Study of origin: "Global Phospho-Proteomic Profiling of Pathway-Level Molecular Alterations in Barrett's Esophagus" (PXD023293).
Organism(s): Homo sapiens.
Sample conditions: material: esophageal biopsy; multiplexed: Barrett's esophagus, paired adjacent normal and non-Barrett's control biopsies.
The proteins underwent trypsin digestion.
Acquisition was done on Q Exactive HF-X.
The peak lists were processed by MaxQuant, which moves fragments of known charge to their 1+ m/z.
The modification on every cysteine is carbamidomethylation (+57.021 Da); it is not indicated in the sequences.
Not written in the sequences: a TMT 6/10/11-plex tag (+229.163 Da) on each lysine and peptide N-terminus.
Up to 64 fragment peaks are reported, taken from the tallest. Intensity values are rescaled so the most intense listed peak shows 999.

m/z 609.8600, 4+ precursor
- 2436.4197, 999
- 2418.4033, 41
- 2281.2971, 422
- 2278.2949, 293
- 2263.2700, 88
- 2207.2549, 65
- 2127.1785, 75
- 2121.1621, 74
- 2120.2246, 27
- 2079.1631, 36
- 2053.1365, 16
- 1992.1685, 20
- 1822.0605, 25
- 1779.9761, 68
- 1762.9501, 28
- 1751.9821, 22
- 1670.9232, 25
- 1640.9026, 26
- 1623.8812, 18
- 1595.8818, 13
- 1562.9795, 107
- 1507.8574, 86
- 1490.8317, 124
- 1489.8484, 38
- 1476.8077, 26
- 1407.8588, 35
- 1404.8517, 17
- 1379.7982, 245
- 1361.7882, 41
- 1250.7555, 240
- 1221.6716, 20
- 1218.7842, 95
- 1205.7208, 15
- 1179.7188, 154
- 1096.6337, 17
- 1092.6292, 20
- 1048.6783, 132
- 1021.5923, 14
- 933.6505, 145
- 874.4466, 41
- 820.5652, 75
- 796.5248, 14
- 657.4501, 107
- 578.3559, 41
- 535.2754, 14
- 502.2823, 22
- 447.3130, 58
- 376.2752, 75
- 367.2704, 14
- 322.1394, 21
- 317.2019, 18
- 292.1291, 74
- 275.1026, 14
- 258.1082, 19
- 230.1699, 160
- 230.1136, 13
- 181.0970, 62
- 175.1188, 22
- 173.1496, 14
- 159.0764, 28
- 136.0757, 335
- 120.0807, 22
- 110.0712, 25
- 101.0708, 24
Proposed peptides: {"SQGLSGDKTSGFRPIAK": "90%"}
Modified residues: only the fixed ones
Mass error: +0.2 ppm
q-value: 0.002
Protein: Plakophilin-3 (PKP3, Q9Y446)
Position in protein: 95-111
Observed mass: 2435.411 Da
Order not fixed by the main ion series: S5-D7, T9-G11, P14-I15
Annotation: 101.0708 is Imm-Q, 120.0807 is Imm-F, 230.1699 is cleaved tag, 317.2019 is b1, 376.2752 is y1, 447.3130 is y2, 502.2823 is b3, 657.4501 is y4, 796.5248 is y5-NH3, 874.4466 is b7, 1205.7208 is y9, 1476.8077 is b11, 1562.9795 is y10, 1595.8818 is a12, 1623.8812 is b12, 1751.9821 is a13, 1762.9501 is b13-NH3, 1779.9761 is b13, 1822.0605 is y13, 1992.1685 is y15, 2120.2246 is y16, 2436.4197 is p